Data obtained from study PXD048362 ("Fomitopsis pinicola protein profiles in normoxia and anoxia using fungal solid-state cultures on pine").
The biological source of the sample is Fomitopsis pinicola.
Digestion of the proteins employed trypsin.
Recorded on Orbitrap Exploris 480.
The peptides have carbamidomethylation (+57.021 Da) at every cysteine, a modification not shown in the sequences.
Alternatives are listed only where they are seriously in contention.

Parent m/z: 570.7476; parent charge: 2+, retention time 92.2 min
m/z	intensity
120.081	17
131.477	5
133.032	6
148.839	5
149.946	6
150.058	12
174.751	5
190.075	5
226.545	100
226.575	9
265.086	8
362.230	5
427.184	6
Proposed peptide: QSIDIFGDDM 60% / something else 40%
Observed mass: 1139.481 Da
Explained peaks: 150.058 y1; 265.086 y2; 427.184 b4-NH3; 120.081 imm F